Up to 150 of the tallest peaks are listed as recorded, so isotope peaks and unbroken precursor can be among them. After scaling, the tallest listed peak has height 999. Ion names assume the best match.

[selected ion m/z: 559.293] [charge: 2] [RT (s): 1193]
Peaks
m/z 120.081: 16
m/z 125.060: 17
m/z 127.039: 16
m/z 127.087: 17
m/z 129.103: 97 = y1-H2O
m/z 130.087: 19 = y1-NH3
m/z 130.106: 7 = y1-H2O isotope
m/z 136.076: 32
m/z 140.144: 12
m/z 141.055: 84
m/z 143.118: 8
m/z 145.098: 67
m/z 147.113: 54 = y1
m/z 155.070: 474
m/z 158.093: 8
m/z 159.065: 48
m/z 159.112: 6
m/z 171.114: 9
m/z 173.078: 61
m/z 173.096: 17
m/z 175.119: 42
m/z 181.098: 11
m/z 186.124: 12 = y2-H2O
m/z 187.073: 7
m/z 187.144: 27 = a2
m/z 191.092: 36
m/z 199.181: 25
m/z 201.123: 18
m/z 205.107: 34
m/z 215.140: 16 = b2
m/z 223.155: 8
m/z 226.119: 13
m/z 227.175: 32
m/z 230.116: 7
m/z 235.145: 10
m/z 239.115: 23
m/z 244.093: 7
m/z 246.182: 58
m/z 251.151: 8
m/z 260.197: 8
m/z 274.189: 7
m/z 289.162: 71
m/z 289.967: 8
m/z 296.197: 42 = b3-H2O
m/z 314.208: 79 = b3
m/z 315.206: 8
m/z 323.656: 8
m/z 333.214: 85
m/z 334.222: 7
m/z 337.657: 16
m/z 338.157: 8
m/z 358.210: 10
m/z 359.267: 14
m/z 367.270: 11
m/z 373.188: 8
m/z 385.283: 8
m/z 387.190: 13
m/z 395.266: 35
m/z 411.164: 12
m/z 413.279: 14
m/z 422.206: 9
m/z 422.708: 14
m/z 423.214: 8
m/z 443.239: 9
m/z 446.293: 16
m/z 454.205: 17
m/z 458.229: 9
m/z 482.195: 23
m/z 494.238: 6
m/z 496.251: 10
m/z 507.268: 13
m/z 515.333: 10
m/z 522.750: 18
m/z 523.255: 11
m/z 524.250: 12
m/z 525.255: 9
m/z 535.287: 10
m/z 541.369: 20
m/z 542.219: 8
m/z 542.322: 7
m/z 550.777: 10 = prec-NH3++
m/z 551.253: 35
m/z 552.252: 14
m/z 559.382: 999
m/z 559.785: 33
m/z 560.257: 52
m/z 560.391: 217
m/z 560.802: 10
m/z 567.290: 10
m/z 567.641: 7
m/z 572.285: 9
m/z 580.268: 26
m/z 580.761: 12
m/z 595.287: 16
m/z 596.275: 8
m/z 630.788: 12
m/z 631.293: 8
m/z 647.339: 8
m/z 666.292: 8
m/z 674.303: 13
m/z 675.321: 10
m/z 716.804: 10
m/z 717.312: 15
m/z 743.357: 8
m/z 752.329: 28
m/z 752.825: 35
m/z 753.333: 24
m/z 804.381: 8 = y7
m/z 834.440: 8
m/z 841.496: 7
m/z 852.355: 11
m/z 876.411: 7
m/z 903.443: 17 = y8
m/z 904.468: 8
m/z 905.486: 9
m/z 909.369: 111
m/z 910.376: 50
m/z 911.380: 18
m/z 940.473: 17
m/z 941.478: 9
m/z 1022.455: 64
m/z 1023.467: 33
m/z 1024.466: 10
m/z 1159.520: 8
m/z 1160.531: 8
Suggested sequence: TIVEEVQDGK
Chance of being right: 65%
Next best: none

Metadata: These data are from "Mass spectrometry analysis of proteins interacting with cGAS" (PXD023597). The analysed material came from Homo sapiens. The sample: strain: HEK293A; material: cell lysate immunoprecipitate; extract: S-protein agarose pull-down, SDS-PAGE gel slices, trypsin digest. The peptides result from digestion with trypsin. Fragmentation by HCD; spectra measured on LTQ Orbitrap Elite.